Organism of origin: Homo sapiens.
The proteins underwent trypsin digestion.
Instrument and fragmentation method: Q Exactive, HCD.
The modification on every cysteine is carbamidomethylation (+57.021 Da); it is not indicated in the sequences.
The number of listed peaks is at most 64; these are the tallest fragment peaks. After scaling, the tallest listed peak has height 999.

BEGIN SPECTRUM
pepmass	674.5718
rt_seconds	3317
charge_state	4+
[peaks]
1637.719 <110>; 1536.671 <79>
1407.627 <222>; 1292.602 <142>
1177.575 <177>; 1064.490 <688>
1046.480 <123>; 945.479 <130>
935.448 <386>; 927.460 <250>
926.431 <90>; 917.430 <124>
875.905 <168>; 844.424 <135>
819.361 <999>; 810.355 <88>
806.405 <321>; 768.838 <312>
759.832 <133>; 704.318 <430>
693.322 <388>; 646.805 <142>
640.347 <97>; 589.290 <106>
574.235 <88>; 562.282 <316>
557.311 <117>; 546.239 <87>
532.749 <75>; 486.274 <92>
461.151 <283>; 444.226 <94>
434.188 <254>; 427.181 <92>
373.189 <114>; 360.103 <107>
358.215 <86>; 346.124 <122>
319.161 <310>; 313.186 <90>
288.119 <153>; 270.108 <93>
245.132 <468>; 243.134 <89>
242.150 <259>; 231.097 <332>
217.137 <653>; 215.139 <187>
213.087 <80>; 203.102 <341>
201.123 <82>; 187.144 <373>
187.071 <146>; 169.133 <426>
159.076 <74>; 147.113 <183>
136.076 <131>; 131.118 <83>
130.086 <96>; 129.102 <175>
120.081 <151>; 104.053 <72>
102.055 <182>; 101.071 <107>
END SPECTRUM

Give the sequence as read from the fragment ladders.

The precursor has m/z 674.5718 and charge 4+, which gives a neutral mass of 2694.258 Da.

y series, reading in from the C-terminus, initial value water plus a proton (19.018):
y1 147.113: +128.095 = K
y3 319.161: +172.048 = perhaps D + G (order unknown)
y4 434.188: +115.027 = D
y5 562.282: +128.094 = K
y6 693.322: +131.040 = M
y7 806.405: +113.083 = L/I
y8 935.448: +129.043 = E
y9 1064.490: +129.042 = E
y10 1177.575: +113.085 = L/I
y11 1292.602: +115.027 = D
y12 1407.627: +115.025 = D
y13 1536.671: +129.044 = E
y14 1637.719: +101.048 = T
The whole peptide (MH+) lies 1057.55 above the last y ion, matching residues not identified by this step

b series read N-terminus first; origin at a proton (1.007):
b2 245.132: +244.125 = perhaps F + P, or L/I + M (order unknown)
b3 358.215: +113.083 = L/I
b4 486.274: +128.059 = Q
b5 557.311: +71.037 = A
b ion 844.424: +287.113 = perhaps T + W (order unknown)

Given the precursor mass, the b ion at 844.424 and the y ion at 1637.719 break bonds that are 214.13 apart: perhaps L/I + T (order unknown)

That gives <gap 244.125>LQA<gap 287.113><gap 214.13>TEDDLEELMKD<gap 172.048>K; these steps do not settle the rest. Any L could be I.

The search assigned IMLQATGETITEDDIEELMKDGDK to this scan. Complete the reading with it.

Gap 244.125 -> IM (244.125)
Gap 287.113 -> TGE (287.112)
Gap 214.13 -> TI (214.132)
Gap 172.048 -> GD (172.048)
Whole peptide: calculated 2694.262 Da, measured 2694.258.

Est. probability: 99%
Peak annotations: imm Q at 101.071; imm E at 102.055; imm M at 104.053; y1-H2O at 129.102; y1-NH3 at 130.086; y1 at 147.113; int TG at 159.076; int GE at 187.071; int TI-CO at 187.144; int ET-CO at 203.102; int ET-H2O at 213.087; int TI at 215.139; a2 at 217.137; int ET at 231.097; int LQ at 242.150; int IE at 243.134; b2 at 245.132; int TGE-H2O at 270.108; int TGE at 288.119; int LQA at 313.186; y3 at 319.161; int TED at 346.124; b3 at 358.215; int EDD at 360.103; int MLQ at 373.189; y4 at 434.188; int MLQA at 444.226; int TEDD at 461.151; b4 at 486.274; y9 2+ at 532.749; b5 at 557.311; y5 at 562.282; y10 2+ at 589.290; b6-H2O at 640.347; y11 2+ at 646.805; y6 at 693.322; y12 2+ at 704.318; y13-H2O 2+ at 759.832; y13 2+ at 768.838; y7 at 806.405; y14-H2O 2+ at 810.355; y14 2+ at 819.361; b8 at 844.424; y15 2+ at 875.905; y8-H2O at 917.430; y16 2+ at 926.431; b9-H2O at 927.460; y8 at 935.448; y9-H2O at 1046.480; y9 at 1064.490; y10 at 1177.575; y11 at 1292.602; y12 at 1407.627; y13 at 1536.671; y14 at 1637.719